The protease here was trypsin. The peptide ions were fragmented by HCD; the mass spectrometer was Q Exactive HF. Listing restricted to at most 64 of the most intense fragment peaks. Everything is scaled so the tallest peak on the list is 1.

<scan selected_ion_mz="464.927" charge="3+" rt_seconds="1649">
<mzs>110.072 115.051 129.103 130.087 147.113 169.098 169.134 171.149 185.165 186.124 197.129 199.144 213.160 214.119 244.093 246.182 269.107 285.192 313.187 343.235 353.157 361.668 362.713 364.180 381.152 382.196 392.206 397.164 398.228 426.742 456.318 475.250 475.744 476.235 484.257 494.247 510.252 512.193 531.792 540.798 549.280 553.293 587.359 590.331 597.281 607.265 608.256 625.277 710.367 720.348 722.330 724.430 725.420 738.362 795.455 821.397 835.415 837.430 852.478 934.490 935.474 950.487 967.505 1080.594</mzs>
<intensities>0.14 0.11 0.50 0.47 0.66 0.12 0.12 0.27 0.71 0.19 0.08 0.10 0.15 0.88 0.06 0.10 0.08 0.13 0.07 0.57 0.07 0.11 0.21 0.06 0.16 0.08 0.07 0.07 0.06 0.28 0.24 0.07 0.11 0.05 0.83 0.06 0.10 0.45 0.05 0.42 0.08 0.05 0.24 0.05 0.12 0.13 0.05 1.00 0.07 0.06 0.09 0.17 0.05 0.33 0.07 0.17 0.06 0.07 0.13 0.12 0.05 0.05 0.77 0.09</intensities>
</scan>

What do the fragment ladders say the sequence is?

The precursor appears at m/z 464.927 with charge 3+; its neutral mass is 1391.759 Da.

We read the y series from the C-terminus, starting from water plus a proton (19.018):
y1 147.113: +128.095 = K
y2 246.182: +99.069 = V
y3 343.235: +97.053 = P
y4 456.318: +113.083 = L/I
y5 587.359: +131.041 = M
y7 795.455: +208.096 = a gap that may be A + H (this step gives no order)
y8 852.478: +57.023 = G
y9 967.505: +115.027 = a mass that would fit D
y10 1080.594: +113.089 = L/I
Remaining mass between the last y ion and MH+: 312.17 = residues not identified by this step

From a start of one proton (1.007), the b ions read from the N-terminal end:
b? 115.051: +114.044 = a mass that would fit N, or G + G
b? 214.119: +99.068 = V
b? 313.187: +99.068 = V

From these steps alone: (114.044 Da)VVL(115.027 Da)G(208.096 Da)MLPVK. Read L as L or I.

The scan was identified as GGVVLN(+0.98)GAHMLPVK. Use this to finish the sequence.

GG accounts for the 114.044 gap (calc. 114.043).
N(+0.98) accounts for the 115.027 gap (calc. 115.027).
AH accounts for the 208.096 gap (calc. 208.096).
Peptide mass: 1391.760 Da (calculated).

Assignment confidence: very high
Assignments: 147.113 y1, 246.182 y2, 343.235 y3, 456.318 y4, 587.359 y5, 362.713 y6^2, 795.455 y7, 398.228 y7^2, 852.478 y8, 426.742 y8^2, 967.505 y9, 484.257 y9^2, 1080.594 y10, 540.798 y10^2, 590.331 y11^2, 115.051 b2, 214.119 b3, 313.187 b4, 129.103 y1-H2O, 130.087 y1-NH3, 950.487 y9-NH3, 475.744 y9-NH3^2, 186.124 a3, 285.192 a4, 169.134 int PV-CO, 171.149 int VV-CO, 185.165 int VL-CO, 197.129 int PV, 199.144 int VV, 213.160 int VL, 244.093 int N(+0.98)GA, 269.107 int HM, 381.152 int N(+0.98)GAH, 397.164 int GAHM, 110.072 immonium H